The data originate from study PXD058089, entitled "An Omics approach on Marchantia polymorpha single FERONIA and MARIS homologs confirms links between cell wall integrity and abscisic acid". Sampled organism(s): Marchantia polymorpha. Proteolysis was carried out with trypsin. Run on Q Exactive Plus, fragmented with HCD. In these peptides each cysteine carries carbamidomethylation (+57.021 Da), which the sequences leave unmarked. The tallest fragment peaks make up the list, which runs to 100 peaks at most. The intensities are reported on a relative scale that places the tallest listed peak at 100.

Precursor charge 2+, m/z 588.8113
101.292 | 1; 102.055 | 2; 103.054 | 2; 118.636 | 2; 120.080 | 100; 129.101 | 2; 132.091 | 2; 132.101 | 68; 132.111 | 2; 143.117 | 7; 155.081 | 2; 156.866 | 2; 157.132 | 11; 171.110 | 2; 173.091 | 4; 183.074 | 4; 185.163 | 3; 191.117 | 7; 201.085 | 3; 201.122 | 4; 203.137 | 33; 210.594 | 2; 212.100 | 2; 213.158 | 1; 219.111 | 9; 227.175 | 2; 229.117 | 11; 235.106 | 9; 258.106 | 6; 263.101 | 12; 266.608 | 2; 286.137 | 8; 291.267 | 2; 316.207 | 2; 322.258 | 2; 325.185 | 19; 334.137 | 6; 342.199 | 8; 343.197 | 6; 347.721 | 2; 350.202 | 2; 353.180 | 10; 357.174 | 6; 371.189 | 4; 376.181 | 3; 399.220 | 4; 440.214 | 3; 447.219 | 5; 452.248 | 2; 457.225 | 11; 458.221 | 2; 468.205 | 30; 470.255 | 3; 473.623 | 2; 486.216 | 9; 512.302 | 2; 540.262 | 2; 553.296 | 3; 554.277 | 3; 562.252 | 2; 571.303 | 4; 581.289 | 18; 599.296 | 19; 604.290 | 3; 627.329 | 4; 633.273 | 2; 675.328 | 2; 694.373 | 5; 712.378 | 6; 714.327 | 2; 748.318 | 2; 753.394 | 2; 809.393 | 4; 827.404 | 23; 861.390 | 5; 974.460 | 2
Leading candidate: EAGIDLLDFAI - 99%
Elemental formula: C54H85N11O18 | Mass error: +0.5 ppm | Bond coverage: 9 of 10 | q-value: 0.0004 | Protein match: Large ribosomal subunit protein bL28c (AXG93_2651s1160, A0A176WLG6) | Taxon: Marchantia polymorpha
Fragment annotation: a1 at 102.055, imm. F at 120.080, y1 at 132.101, int GI-CO at 143.117, int GI at 171.110, a2 at 173.091, b2-H2O at 183.074, int FA-CO at 191.117, b2 at 201.085, int ID-CO at 201.122, y2 at 203.137, int FA at 219.111, int LL at 227.175, int ID at 229.117, int DF-CO at 235.106, b3 at 258.106, int DF at 263.101, int GID at 286.137, int DFA at 334.137, int IDL at 342.199, a4 at 343.197, y3 at 350.202, b4-H2O at 353.180, int AGID at 357.174, b4 at 371.189, int LDF at 376.181, int GIDL at 399.220, y4-H2O at 447.219, int DLLD at 457.225, a5 at 458.221, b5-H2O at 468.205, b5 at 486.216, a6 at 571.303, b6-H2O at 581.289, b6 at 599.296, b7-H2O at 694.373, b7 at 712.378, b8-H2O at 809.393, b8 at 827.404, b9 at 974.460